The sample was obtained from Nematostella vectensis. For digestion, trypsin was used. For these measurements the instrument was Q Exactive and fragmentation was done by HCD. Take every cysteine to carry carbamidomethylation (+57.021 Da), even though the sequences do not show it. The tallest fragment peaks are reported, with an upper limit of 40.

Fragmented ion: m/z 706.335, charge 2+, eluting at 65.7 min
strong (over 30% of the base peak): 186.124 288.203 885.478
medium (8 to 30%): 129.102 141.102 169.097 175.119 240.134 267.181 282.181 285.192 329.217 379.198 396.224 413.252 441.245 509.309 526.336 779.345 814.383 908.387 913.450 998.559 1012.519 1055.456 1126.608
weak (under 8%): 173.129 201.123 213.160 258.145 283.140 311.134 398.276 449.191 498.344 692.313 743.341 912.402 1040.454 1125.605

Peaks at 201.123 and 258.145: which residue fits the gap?
It works out to 57.022, which fits glycine (G) (residue mass 57.021).

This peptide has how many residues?
The peptide is 14 residues long.

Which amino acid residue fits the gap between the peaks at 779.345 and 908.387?
The gap equals 129.042 and corresponds to glutamate (E), which has a residue mass of 129.043.

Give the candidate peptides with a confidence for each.
* ISGVFESGSVGGCR 99%

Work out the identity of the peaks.
ion	m/z
y1	175.12
y4	449.19
y7	692.31
y8	779.35
y9	908.39
y10	1055.46
b2	201.12
b3	258.15
b3-H2O	240.13
a2	173.13

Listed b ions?
b2 and b3.